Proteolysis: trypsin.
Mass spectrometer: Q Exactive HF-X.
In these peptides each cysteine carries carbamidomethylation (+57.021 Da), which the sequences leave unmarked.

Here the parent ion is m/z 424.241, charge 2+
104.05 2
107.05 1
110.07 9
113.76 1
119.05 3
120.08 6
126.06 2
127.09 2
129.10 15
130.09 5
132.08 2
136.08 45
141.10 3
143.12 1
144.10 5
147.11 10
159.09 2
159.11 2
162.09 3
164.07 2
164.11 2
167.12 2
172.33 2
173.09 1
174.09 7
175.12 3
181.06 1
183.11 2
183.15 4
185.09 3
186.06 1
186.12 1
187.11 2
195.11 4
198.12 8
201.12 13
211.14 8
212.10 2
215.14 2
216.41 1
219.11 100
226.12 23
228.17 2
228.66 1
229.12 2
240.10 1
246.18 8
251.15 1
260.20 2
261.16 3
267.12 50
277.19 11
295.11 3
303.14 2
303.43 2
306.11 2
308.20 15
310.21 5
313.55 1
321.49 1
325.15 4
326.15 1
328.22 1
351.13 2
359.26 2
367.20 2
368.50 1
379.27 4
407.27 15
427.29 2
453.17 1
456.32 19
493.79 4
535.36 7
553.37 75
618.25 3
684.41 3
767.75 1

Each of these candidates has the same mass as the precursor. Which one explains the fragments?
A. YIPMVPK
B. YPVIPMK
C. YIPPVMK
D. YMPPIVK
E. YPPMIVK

Answer: D
Count of matched b and y ions: 2 for A, 2 for B, 2 for C, 9 for D and 4 for E.

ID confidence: 0.99
Fragment annotation: {"M immonium": 104.05, "y1-H2O": 129.10, "y1-NH3": 130.09, "Y immonium": 136.08, "y1": 147.11, "internal-PP-CO": 167.12, "internal-PI-CO": 183.15, "internal-PP": 195.11, "internal-PI": 211.14, "y2-H2O": 228.17, "y4++": 228.66, "y2": 246.18, "a2": 267.12, "y5++": 277.19, "b2": 295.11, "internal-PPI": 308.20, "internal-PIV": 310.21, "internal-MPP": 326.15, "y3": 359.26, "internal-PPIV": 407.27, "y4": 456.32, "y5": 553.37, "y6": 684.41}